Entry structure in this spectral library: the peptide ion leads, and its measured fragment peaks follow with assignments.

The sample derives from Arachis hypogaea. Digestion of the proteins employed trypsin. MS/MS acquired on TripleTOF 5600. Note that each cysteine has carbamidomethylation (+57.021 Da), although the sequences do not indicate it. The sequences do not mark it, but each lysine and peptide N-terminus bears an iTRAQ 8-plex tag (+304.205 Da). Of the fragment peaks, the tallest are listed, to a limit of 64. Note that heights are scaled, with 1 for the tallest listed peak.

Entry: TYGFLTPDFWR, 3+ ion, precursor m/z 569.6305
103.051 0.07
136.074 0.36 Imm-Y
141.094 0.07
143.100 0.08
145.104 0.14
147.108 0.08
152.105 0.07
158.079 0.11
158.092 0.11 y1-NH3
159.089 0.31
175.087 0.13
175.117 0.51 y1
185.090 0.17 int. PD-CO
201.184 0.09
205.094 0.06
213.086 0.46 int. PD
215.139 0.10 int. LT
219.190 0.12
299.148 0.16
305.214 0.09 whole tag
306.162 0.07
314.131 0.08
327.139 0.07
334.150 0.06
344.174 0.24 y2-NH3
360.155 0.18 int. PDF
360.678 0.07 y5²⁺
361.198 0.16 y2
362.229 0.12
377.146 0.15
388.245 0.50
406.240 0.09
406.261 0.42 b1
418.299 0.14
451.308 0.06
491.239 0.06 y3-NH3
508.266 0.67 y3
508.281 0.26
509.256 0.14
523.314 0.12
541.336 0.12 a2
551.315 0.10 b2-H2O
606.256 0.08 y4-NH3
623.284 0.39 y4
623.306 0.22
623.320 0.11
625.342 0.10
626.337 1.00 b3
626.363 0.30
703.324 0.07 y5-NH3
720.323 0.15
720.343 0.52 y5
720.360 0.46
720.386 0.11
745.409 0.39
745.430 0.17
745.457 0.07
773.381 0.15
773.410 0.47 b4
777.374 0.09
821.391 0.26 y6
821.416 0.11
886.506 0.08 b5
934.491 0.09 y7
ID confidence: almost certain

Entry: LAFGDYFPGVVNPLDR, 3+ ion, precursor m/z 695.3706
110.072 0.23
136.073 1.00 Imm-Y
143.098 0.18
147.106 0.30
155.080 0.45
159.091 0.29
175.116 0.36 y1
201.181 0.40
219.190 0.28
257.093 0.18
259.093 0.81
289.162 0.18
304.228 0.19
305.207 0.18
305.221 0.11
319.184 0.13
320.125 0.11 int. FGD
326.171 0.18 int. PLD
342.164 0.14
376.255 0.34
404.283 0.14
418.282 0.34
418.299 0.55 b1
440.262 0.13
450.231 0.11
451.299 0.14
451.318 0.35
452.279 0.20
475.316 0.22
489.330 0.61 b2
499.291 0.13
500.293 0.23 y4
516.315 0.14
548.357 0.12
548.377 0.14
549.379 0.24
573.323 0.12
580.365 0.13
597.305 0.16 y5-NH3
614.319 0.39 y5
653.360 0.12
654.372 0.11
680.297 0.18
693.434 0.13 b4
713.397 0.40 y6
766.467 0.18
808.446 0.41 b5
808.473 0.65
812.471 0.23 y7
850.434 0.16
869.484 0.31 y8
869.513 0.12
888.521 0.22
897.506 0.16
943.516 0.12 a6
965.508 0.16
966.543 0.40 y9
966.565 0.37
967.528 0.32
971.503 0.11 b6
971.531 0.21
1113.602 0.11 y10
1118.592 0.19 b7
1130.699 0.11
ID confidence: almost certain

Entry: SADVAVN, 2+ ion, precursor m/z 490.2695
106.067 0.06
110.071 0.18
129.068 0.04
132.069 0.04
133.060 0.42 y1
136.077 0.08
138.038 0.09
141.098 0.11
143.109 0.06
145.098 0.08
147.107 0.08
153.108 0.10
158.086 0.05
160.089 0.07
161.113 0.05
162.098 0.06
163.106 0.08
165.117 0.04
171.110 0.06
175.117 0.07
187.087 0.08
201.182 0.32
203.182 0.07
215.103 0.12 y2-NH3
219.180 0.04
219.197 0.16
221.186 0.07
232.131 0.13 y2
240.096 0.04
305.210 0.08
317.206 0.06
323.211 0.05
362.228 0.06
374.229 0.07
376.248 0.05
388.265 0.05
392.249 0.05 b1
418.236 0.07
419.253 0.09
445.273 0.05 b2-H2O
451.317 0.14
461.288 0.05
463.277 0.08 b2
508.341 0.04
522.332 0.06
526.295 0.06
531.323 0.10
548.376 0.15
578.299 1.00 b3
578.324 0.41
579.289 0.04
649.396 0.04
660.360 0.07
676.383 0.04
677.357 0.29
677.383 0.35 b4
677.414 0.05
720.411 0.07
731.366 0.04
748.397 0.27
748.422 0.62 b5
847.450 0.11
847.486 0.19 b6
847.518 0.04
ID confidence: almost certain

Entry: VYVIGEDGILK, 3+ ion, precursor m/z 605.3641
129.102 0.05
130.086 0.05
136.076 0.15 Imm-Y
138.037 0.06
141.095 0.11
143.097 0.19
143.105 0.06
143.115 0.06
145.098 0.08
145.109 0.09
147.107 0.10
159.076 0.07 int. GE-CO
159.093 0.06
161.107 0.03
163.094 0.04
163.109 0.08
171.115 0.06
175.117 0.05
187.070 0.11 int. GE
188.110 0.05
201.180 0.36
203.184 0.12
205.189 0.05
215.120 0.11
219.193 0.26
221.193 0.09
223.199 0.05
233.129 0.04
258.144 0.05
259.092 0.05
284.085 0.04
302.103 0.06
304.221 0.06
305.208 0.20 whole tag
346.217 0.06
376.283 0.12 a1
403.272 0.03
404.278 0.97 b1
418.293 0.06
426.201 0.07
434.246 0.04
451.314 0.78 y1
472.207 0.04
539.338 0.10
539.358 0.09 a2
564.399 0.72 y2
566.335 0.04 y8-NH3²⁺
567.340 1.00 b2
568.363 0.05
638.403 0.12 a3
638.441 0.06
666.409 0.91 b3
667.438 0.04
734.495 0.05
734.518 0.04 y4
779.469 0.15
779.497 0.12 b4
779.523 0.09
836.497 0.06
836.534 0.07 b5
1080.552 0.04
1080.600 0.06 b7
1137.598 0.22 b8
1137.633 0.14
ID confidence: almost certain